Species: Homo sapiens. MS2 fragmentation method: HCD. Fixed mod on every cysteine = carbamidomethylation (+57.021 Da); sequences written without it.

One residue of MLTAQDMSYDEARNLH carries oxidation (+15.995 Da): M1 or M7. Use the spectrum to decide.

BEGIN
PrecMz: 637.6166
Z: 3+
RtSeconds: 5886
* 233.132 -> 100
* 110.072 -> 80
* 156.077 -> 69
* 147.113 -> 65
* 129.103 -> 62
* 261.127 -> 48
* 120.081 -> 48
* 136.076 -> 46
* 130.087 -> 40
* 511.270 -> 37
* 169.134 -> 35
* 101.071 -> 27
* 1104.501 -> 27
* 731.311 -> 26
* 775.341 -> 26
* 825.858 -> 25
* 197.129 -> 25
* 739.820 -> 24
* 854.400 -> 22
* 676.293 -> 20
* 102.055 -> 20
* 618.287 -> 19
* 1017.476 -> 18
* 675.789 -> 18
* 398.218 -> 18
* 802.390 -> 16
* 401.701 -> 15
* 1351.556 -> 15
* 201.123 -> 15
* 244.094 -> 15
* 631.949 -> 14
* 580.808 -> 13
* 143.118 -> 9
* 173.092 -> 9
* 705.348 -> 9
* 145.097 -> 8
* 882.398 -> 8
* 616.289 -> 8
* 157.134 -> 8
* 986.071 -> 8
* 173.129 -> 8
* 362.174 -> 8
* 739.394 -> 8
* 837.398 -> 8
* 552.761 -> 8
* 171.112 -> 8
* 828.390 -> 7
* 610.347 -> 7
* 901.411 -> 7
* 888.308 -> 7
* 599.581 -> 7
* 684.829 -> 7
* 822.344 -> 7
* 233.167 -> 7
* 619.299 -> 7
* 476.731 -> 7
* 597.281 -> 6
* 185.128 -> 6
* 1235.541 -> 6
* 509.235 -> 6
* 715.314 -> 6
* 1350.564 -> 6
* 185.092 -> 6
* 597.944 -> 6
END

M(ox)LTAQDMSYDEARNLH, with M1 as the site. Putting the modification on M1 matches b2+ at 261.127, y13++ at 775.341 and y14++ at 825.858; putting it on M7 does not.

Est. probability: 0.99
Peak assignments:
a2+	233.13
imm. H	110.07
y1+	156.08
b2+	261.13
imm. Y	136.08
imm. Q	101.07
y9+	1104.50
y12-NH3++	731.31
y13++	775.34
y14++	825.86
b2-CH4SO+	197.13
y12++	739.82
y7+	854.40
b6+	676.29
imm. E	102.06
y10++	618.29
y8+	1017.48
y11++	675.79
internal-QD	244.09
prec-NH3+++	631.95
internal-TA	173.09
internal-TA-CO	145.10
y15++	882.40
b3+	362.17
y6+	739.39
y7-NH3+	837.40
y9++	552.76
y5+	610.35
y10+	1235.54
y8++	509.24
y11+	1350.56